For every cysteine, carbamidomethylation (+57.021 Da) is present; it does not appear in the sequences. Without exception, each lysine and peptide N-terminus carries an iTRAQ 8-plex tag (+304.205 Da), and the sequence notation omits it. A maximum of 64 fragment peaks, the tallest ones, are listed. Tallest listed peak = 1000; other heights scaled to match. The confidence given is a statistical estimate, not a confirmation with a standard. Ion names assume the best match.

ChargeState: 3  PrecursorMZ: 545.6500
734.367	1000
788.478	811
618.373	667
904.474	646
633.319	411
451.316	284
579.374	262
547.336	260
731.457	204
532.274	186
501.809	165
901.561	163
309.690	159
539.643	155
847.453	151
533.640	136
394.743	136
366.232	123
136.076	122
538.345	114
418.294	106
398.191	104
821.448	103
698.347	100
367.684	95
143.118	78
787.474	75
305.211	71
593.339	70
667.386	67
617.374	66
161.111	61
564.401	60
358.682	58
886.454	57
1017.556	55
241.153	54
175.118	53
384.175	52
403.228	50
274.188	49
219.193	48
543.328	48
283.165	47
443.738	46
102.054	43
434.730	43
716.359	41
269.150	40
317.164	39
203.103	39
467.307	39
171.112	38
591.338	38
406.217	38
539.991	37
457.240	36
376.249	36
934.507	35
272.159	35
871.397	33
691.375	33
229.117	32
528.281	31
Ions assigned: 734.367 y6, 788.478 b5, 618.373 b3, 904.474 y8, 633.319 y5, 547.336 b2, 731.457 b4, 532.274 y4, 901.561 b6, 539.643 p-H2O+++, 847.453 y7, 418.294 b1, 367.684 y6++, 143.118 internal LG-CO, 305.211 tag ion, 358.682 y6-H2O++, 886.454 y8-H2O, 1017.556 y9, 175.118 y1, 403.228 y3, 274.188 y2, 443.738 y8-H2O++, 102.054 imm E, 716.359 y6-H2O, 317.164 y5++, 203.103 internal TT, 171.112 internal LG, 272.159 internal GIT, 229.117 internal EV
First choice: IEALGITTEEVR
Estimated probability: 0.99
Alternative assignments: none close
Formula: C64[13C]7H123N18[15N]O24
Calculated monoisotopic mass: 1633.9194 Da
Mass error: +5.4 ppm
Backbone bonds with an ion: 11 of 11
From protein: ABC transporter domain-containing protein (PHATRDRAFT_27838, B7G0T6)
Protein's organism: Phaeodactylum tricornutum

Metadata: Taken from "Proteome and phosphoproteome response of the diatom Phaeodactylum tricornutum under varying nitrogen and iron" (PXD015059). The sample is from Phaeodactylum tricornutum. The sample: material: cells. Protease used: trypsin. Source instrument: LTQ Orbitrap Velos.